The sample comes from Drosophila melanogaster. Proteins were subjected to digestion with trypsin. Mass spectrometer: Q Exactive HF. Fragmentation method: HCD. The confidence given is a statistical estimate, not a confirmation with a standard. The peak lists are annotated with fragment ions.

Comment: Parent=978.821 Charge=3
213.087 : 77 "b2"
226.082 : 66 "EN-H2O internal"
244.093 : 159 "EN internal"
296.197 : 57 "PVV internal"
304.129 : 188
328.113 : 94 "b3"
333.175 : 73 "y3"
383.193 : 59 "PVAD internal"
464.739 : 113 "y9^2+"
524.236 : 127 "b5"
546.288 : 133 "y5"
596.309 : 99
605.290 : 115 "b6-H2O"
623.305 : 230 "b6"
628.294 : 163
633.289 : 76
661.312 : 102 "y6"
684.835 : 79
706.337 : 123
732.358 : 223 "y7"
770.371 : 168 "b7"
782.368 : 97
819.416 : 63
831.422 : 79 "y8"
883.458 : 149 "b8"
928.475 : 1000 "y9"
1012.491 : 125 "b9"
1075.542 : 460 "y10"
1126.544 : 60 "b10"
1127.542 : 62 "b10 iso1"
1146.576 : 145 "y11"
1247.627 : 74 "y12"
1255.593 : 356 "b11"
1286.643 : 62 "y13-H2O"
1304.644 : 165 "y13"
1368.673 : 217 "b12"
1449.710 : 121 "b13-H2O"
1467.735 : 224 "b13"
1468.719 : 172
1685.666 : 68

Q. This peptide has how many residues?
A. It contains 27 residues.

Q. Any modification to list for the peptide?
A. None.

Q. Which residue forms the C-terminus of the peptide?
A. That is lysine (K).

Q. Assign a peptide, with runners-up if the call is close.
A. DPDPVVFLENELVYGTAFPVADNVADK (prob. 0.95)

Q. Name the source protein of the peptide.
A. Pyruvate dehydrogenase E1 component subunit beta, mitochondrial (Pdhb, Q7K5K3), residues 189 to 215.

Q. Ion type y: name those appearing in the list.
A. y3, y5, y6, y7, y8, y9, y10, y11, y12 and y13.

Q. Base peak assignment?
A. m/z 928.475: y9, the last 9 residues (PVADNVADK), charge 1+.

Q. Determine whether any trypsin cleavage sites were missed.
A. No missed cleavages.